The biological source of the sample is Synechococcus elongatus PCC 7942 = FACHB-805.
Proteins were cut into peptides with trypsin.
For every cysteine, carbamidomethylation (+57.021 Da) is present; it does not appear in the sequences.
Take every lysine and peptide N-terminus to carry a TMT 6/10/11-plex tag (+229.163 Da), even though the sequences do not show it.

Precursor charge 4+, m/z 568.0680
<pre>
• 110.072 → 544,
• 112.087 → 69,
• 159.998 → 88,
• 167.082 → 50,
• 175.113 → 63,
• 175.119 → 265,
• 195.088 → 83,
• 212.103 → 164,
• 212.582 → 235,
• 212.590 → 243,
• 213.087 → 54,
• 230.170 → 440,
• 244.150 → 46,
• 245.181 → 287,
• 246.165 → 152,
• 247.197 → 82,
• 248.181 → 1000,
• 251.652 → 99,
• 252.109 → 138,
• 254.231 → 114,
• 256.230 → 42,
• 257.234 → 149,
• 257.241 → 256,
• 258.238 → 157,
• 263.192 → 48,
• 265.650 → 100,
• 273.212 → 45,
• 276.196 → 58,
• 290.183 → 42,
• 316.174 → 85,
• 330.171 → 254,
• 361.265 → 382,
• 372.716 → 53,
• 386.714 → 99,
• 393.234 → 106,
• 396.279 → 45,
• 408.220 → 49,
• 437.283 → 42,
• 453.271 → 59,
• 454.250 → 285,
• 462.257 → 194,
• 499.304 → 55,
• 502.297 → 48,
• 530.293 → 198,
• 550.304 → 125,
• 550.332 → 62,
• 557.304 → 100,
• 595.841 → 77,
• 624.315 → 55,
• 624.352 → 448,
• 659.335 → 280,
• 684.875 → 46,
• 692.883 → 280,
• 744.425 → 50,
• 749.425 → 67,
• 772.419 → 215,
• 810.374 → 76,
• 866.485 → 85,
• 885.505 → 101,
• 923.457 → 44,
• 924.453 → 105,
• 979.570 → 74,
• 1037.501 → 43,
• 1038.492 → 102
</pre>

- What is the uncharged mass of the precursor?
  Taking the proton mass 1.00728 off the m/z and then multiplying by 4 gives 2268.243 Da.

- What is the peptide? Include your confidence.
  YHELLHGGHIGLRPGVER
Probability: 99%
Other contenders: none

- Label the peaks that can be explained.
  110.072 [immonium H] | 112.087 [immonium R-NH3] | 175.119 [y1] | 230.170 [tag ion] | 252.109 [internal HGG] | 265.650 [b2++] | 330.171 [b3++] | 386.714 [b4++] | 393.234 [b1] | 462.257 [y13+++] | 502.297 [a2] | 530.293 [b2] | 557.304 [y5] | 595.841 [y11++] | 624.352 [y12++] | 659.335 [b3] | 684.875 [b10-H2O++] | 692.883 [y13++] | 744.425 [a4] | 749.425 [y14++] | 772.419 [b4] | 866.485 [y8-NH3] | 885.505 [b5] | 979.570 [y9-NH3]

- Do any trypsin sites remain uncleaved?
  No, none.